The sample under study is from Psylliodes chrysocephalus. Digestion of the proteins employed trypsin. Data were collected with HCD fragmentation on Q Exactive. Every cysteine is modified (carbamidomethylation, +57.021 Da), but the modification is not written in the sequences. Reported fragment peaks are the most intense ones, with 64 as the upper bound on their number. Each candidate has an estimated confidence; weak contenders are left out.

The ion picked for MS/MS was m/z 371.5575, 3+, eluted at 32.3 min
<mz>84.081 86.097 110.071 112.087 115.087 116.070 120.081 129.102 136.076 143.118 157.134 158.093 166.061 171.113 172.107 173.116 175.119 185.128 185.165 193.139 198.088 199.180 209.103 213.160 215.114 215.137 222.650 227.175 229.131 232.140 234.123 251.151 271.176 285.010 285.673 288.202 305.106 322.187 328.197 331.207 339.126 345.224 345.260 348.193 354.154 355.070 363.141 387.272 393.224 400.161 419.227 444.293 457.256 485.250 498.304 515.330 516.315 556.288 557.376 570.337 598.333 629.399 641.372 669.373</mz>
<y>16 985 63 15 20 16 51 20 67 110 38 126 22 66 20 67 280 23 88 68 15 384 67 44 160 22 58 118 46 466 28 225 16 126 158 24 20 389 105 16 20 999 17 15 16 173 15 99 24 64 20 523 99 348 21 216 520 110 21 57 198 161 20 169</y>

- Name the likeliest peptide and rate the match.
  IHAYIAVLGR
Confidence: 0.99

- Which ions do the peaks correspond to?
  86.10	imm(L/I)
110.07	imm(H)
112.09	imm(R-NH3)
136.08	imm(Y)
143.12	internal-AV-CO
157.13	internal-IA-CO
158.09	y1-NH3
171.11	internal-AV
173.12	y3++
175.12	y1
185.13	internal-IA
185.17	internal-VL-CO
209.10	internal-HA
213.16	internal-VL
215.11	y2-NH3
222.65	y4++
232.14	y2
234.12	b4-H2O++
251.15	b2
322.19	b3
328.20	y3-NH3
345.22	y3
348.19	internal-AYI
419.23	internal-AYIA
444.29	y4
457.26	a4
485.25	b4
498.30	y5-NH3
515.33	y5
570.34	a5
598.33	b5
669.37	b6

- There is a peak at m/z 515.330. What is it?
  Ion: y5. m/z: 515.330. Corresponds to the last 5 residues (AVLGR), charge 1+.

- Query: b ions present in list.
  b2, b3, b4, b5 and b6.